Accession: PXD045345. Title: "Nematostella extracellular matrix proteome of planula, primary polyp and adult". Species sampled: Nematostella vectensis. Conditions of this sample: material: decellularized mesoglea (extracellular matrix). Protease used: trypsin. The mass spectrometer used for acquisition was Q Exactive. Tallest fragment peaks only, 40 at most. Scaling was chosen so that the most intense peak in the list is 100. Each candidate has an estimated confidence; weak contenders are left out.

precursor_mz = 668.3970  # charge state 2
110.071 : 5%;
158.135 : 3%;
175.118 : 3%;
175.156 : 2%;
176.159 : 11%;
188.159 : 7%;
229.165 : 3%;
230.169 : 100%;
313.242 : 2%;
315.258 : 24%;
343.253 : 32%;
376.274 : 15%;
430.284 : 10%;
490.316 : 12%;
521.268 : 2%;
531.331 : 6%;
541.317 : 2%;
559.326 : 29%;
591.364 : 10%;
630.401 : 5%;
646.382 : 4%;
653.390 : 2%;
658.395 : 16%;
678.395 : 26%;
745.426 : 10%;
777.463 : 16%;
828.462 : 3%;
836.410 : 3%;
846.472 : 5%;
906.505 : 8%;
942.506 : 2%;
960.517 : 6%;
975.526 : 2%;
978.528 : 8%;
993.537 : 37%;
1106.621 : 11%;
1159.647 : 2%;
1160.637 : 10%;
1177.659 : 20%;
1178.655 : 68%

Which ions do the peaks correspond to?
376.274,y(1) +K(tmt)
490.316,y(2) +N
591.364,y(3) +T
678.395,y(4) +S
777.463,y(5) +V
906.505,y(6) +E
993.537,y(7) +S
343.253,b(1) +(tmt)-I
430.284,b(2) +S
559.326,b(3) +E
658.395,b(4) +V
745.426,b(5) +S
846.472,b(6) +T
960.517,b(7) +N
975.526,y(7)-H2O
541.317,b(3)-H2O
828.462,b(6)-H2O
942.506,b(7)-H2O
315.258,a(1)
531.331,a(3)
630.401,a(4)
230.169,whole tag

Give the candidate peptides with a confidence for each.
(tmt)-ISEVSTNK(tmt)
Est. probability: 0.99